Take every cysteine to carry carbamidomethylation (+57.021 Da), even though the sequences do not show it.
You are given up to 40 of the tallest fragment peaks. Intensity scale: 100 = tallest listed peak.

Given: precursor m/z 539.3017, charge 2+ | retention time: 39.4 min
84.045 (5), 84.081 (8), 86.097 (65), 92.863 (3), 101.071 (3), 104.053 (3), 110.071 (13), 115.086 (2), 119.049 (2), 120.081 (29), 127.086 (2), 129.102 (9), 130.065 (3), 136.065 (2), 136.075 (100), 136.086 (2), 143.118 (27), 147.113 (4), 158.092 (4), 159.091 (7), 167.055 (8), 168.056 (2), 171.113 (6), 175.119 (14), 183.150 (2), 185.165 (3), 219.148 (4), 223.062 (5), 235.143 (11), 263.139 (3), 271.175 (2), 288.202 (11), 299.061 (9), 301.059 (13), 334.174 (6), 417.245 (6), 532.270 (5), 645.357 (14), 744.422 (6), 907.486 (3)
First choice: GLYVIDEIR
ID confidence: 0.99
Mods: none; Formula: C49H80N12O15; Theoretical neutral mass: 1076.5866 Da; Error: +2.1 ppm; Matched intensity: 68%; Bond coverage: 7 of 8; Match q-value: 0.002; Neutral mass: 1076.589 Da
Peaks accounted for:
| m/z | ion |
|---|---|
| 175.12 | y1 +R |
| 288.20 | y2 +I |
| 417.25 | y3 +E |
| 532.27 | y4 +D |
| 645.36 | y5 +I |
| 744.42 | y6 +V |
| 907.49 | y7 +Y |
| 171.11 | b2 +GL |
| 334.17 | b3 +Y |
| 158.09 | y1-NH3 |
| 271.18 | y2-NH3 |
| 143.12 | a2 |
| 235.14 | internal YV-CO |
| 263.14 | internal YV |
| 84.05 | imm(E-H2O) |
| 86.10 | imm(L/I) |
| 136.08 | imm(Y) |

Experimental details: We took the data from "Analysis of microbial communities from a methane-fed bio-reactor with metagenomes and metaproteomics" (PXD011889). Recorded for this sample: organism: bioreactor microbial community (Methylocystis, Pseudoxanthomonas, Meiothermus); treatment: methane with selenate as electron acceptor. Protease for the digest: trypsin. The fragmentation method was HCD, and the measurements were made on Q Exactive Plus.